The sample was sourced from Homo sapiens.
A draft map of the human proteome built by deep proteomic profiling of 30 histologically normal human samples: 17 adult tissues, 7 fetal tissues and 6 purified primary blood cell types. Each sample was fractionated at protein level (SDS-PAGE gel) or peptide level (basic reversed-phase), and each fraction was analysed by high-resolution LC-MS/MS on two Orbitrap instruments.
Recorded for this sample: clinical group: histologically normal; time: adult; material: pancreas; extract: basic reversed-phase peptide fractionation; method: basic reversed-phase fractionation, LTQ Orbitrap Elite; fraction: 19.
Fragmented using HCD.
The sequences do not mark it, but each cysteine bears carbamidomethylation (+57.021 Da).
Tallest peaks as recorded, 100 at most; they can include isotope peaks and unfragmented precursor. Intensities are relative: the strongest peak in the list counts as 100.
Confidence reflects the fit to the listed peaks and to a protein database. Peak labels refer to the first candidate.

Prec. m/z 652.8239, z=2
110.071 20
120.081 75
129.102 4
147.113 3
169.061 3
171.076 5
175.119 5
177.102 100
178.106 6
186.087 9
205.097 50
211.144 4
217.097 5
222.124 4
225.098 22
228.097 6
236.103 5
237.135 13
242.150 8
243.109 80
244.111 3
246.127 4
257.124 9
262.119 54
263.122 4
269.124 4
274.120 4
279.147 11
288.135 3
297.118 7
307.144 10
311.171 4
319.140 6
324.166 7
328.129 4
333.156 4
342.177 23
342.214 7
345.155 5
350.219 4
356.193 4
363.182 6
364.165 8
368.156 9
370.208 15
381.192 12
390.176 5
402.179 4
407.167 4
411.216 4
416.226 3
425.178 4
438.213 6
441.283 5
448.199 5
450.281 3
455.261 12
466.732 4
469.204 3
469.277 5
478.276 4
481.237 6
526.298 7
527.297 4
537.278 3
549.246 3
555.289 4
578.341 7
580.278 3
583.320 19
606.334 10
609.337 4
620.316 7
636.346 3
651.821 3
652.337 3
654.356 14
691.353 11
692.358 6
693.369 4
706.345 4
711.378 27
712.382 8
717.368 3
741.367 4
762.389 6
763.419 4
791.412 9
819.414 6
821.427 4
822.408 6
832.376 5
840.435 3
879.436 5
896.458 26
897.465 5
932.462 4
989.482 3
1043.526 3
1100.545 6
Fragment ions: 243.109 is y2; 342.177 is y3; 455.261 is y4; 526.298 is y5; 583.320 is y6; 711.378 is y8; 356.193 is y8++; 896.458 is y10; 1043.526 is y11; 1100.545 is y12; 205.097 is b2; 262.119 is b3; 225.098 is y2-H2O; 324.166 is y3-H2O; 636.346 is y7-H2O; 821.427 is y9-H2O; 822.408 is y9-NH3; 411.216 is y9-H2O++; 879.436 is y10-NH3; 448.199 is b5-H2O; 832.376 is b10-H2O; 177.102 is a2; 186.087 is int. GQ; 237.135 is int. VH; 242.150 is int. GAL; 257.124 is int. QGA; 333.156 is int. FGQ; 350.219 is int. LVH; 390.176 is int. GFGQ; 110.071 is Imm-H; 120.081 is Imm-F; 178.106 is a2 isotope; 244.111 is y2 isotope; 263.122 is b3 isotope; 527.297 is y5 isotope; 712.382 is y8 isotope; 897.465 is y10 isotope
First choice: GFGFGQGAGALVHS
Probability: 99%
Next best: -
Mods: none
Formula: C59H85N17O17
Calculated monoisotopic mass: 1303.6309 Da
Species: Homo sapiens
Order taken from the database: G1-F2, G5-Q6, G7-A8, H13-S14